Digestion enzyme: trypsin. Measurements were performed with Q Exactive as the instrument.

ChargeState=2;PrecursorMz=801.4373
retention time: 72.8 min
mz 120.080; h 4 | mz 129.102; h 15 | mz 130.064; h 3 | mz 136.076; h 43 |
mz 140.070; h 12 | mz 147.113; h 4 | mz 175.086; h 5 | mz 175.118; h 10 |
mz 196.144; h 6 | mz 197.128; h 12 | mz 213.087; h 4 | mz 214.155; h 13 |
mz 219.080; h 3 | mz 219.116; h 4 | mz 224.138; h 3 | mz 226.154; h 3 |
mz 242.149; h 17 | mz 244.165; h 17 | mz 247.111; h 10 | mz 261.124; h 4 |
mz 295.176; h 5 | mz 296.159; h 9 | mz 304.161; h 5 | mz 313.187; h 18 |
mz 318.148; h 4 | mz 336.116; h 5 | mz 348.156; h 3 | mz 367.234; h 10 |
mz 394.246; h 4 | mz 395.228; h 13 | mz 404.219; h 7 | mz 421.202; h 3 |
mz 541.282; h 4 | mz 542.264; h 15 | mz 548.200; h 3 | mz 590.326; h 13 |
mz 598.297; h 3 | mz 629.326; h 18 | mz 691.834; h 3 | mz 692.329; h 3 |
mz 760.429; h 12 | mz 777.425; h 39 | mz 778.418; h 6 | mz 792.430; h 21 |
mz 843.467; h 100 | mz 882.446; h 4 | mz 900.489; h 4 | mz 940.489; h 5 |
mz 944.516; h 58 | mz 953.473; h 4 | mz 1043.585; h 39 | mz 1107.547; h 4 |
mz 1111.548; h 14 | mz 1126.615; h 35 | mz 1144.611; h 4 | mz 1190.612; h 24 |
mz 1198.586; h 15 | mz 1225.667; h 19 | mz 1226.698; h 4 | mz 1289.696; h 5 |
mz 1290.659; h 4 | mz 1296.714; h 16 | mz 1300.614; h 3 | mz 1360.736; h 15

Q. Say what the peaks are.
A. {"843.467": "y(8)", "944.516": "y(9)", "1043.585": "y(10)", "1126.615": "y(11)-CH4SO", "1190.612": "y(11)", "792.430": "parent-H2O++", "313.187": "b(3)", "242.149": "b(2)", "542.264": "b(5)-NH3", "1360.736": "y(13)", "395.228": "b(4)-NH3", "214.155": "a(2)", "590.326": "y(5)", "175.118": "y(1)", "247.111": "int. VM(+15.99)", "296.159": "b(3)-NH3", "295.176": "b(3)-H2O", "1289.696": "y(12)", "394.246": "b(4)-H2O", "541.282": "b(5)-H2O", "219.116": "int. VM(+15.99)-CO", "318.148": "int. AVM(+15.99)", "224.138": "b(2)-H2O", "348.156": "int. M(+15.99)VT"}

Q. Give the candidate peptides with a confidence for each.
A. {"QLAVM(+15.99)VTPGVSQSLR": 0.99}